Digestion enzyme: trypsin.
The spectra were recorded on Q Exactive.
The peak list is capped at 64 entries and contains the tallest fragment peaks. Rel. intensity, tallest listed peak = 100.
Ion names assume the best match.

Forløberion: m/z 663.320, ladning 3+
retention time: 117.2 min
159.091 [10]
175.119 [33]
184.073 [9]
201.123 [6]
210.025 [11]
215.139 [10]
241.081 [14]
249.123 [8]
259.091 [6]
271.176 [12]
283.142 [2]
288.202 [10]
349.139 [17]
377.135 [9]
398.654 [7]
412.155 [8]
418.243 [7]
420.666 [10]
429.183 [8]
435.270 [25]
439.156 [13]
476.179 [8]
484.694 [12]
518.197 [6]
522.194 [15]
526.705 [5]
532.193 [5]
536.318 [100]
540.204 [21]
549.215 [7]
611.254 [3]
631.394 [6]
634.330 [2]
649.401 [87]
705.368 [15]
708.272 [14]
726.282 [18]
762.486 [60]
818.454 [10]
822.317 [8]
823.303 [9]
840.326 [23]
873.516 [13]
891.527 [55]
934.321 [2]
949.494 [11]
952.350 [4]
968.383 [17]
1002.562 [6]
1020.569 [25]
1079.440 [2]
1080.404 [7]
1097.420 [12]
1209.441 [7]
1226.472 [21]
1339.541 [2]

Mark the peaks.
{"175.119": "y_1", "288.202": "y_2", "435.270": "y_3", "536.318": "y_4", "649.401": "y_5", "762.486": "y_6", "891.527": "y_7", "1020.569": "y_8", "439.156": "b_4", "540.204": "b_5", "726.282": "b_6", "840.326": "b_7", "420.666": "b_7++", "968.383": "b_8", "484.694": "b_8++", "1097.420": "b_9", "549.215": "b_9++", "1226.472": "b_10", "1339.541": "b_11", "271.176": "y_2-NH3", "418.243": "y_3-NH3", "631.394": "y_5-H2O", "873.516": "y_7-H2O", "1002.562": "y_8-H2O", "522.194": "b_5-H2O", "708.272": "b_6-H2O", "822.317": "b_7-H2O", "823.303": "b_7-NH3", "412.155": "b_7-NH3++", "476.179": "b_8-NH3++", "1080.404": "b_9-NH3", "1209.441": "b_10-NH3", "215.139": "internal-LT", "241.081": "internal-EE-H2O", "249.123": "internal-TF", "259.091": "internal-EE", "159.091": "imm(W)"}

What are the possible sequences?
N[Deamidated]GEHTWNQEELLTFLR, 95%

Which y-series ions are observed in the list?
y1, y2, y3, y4, y5, y6, y7 and y8.

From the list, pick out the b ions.
b4, b5, b6, b7, b8, b9, b10 and b11.

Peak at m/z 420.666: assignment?
The identity of the m/z 420.666 peak is b_7++: the first 7 residues (NGEHTWN), charge 2+.

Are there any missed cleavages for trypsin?
No missed cleavages.